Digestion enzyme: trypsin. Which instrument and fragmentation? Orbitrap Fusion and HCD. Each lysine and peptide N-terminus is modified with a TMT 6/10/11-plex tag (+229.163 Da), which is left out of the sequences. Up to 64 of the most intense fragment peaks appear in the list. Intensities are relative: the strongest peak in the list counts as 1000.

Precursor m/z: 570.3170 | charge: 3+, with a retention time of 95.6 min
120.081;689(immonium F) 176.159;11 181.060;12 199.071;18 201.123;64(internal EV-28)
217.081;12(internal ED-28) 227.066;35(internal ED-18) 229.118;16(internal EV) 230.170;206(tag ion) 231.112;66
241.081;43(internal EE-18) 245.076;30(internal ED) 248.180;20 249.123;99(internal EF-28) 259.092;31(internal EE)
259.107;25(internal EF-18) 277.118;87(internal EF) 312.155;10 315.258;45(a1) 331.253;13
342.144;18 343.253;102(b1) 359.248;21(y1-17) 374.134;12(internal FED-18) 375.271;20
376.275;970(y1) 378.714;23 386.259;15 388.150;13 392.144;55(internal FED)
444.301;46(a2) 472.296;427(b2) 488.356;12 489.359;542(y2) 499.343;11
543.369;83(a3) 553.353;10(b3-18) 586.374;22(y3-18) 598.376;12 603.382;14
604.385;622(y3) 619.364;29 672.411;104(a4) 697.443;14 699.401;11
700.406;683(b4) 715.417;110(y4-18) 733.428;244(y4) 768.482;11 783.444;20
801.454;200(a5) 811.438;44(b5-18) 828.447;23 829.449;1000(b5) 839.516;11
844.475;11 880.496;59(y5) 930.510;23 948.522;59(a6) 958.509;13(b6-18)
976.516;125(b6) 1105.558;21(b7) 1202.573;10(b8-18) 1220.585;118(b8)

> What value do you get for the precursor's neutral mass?
From (m/z − 1.00728) × 3 we get 1707.929 Da.

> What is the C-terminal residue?
K = lysine.

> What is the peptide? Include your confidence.
* LEVEEFEDIK, confident

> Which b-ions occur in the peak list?
b1, b2, b4, b5, b6, b7 and b8.